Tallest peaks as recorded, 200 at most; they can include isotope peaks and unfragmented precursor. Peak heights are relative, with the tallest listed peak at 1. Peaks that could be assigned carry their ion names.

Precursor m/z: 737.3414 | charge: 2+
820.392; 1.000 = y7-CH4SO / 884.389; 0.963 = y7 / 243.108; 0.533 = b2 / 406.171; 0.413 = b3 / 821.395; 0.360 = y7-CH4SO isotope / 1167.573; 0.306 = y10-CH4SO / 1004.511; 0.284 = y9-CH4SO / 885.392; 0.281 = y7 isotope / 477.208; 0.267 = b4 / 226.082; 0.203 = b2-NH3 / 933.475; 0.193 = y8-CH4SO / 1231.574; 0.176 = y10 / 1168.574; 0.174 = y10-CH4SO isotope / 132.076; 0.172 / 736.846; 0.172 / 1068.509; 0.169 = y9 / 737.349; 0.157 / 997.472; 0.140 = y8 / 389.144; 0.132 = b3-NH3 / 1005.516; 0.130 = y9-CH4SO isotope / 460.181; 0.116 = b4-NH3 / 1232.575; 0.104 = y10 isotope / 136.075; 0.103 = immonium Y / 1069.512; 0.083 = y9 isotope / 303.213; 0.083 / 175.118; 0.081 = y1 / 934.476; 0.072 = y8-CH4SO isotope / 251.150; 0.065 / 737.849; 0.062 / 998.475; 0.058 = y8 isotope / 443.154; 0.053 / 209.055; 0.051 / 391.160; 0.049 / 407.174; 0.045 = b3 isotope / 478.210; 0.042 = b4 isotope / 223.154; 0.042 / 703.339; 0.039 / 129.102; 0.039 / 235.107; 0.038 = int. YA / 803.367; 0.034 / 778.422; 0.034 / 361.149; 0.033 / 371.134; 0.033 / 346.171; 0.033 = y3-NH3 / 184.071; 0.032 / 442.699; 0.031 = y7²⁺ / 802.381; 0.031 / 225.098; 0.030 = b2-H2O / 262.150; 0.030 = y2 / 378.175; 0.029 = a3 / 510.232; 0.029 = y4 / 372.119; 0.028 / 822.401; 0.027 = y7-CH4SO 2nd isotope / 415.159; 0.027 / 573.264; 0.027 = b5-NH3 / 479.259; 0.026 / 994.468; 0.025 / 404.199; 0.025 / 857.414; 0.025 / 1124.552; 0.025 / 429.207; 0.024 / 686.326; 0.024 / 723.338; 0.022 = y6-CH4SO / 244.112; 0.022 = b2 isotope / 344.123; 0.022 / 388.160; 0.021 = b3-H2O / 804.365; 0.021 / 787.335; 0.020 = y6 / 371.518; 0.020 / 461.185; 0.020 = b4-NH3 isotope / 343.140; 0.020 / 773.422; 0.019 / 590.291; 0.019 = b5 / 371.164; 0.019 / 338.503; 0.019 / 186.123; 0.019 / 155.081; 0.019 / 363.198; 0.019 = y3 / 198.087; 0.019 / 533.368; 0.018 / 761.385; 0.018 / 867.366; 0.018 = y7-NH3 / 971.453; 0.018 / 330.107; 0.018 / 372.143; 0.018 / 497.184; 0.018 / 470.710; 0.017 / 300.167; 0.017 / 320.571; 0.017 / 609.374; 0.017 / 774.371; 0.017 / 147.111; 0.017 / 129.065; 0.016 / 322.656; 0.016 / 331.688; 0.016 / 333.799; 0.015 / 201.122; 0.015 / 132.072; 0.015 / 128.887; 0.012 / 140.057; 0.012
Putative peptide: NQYAIPNYM[Oxidation]TSR
Chance of being right: 99%
Close rivals: none in contention
Modifications: oxidation on M9 | Calculated mass: 1472.6718 Da | Precursor error: -2.4 ppm | Matched intensity: 78% | Bonds covered: 9 of 11 | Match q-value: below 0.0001 | Protein's organism: Flavobacterium johnsoniae | Order not shown by the fragments: N1-Q2, N7-Y8

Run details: The sample was taken from Flavobacterium johnsoniae UW101. Sample conditions: strain: UW101; extract: SDS-PAGE gel bands, trypsin digest. Enzyme used for proteolysis: trypsin. Data were collected on Orbitrap Fusion Lumos.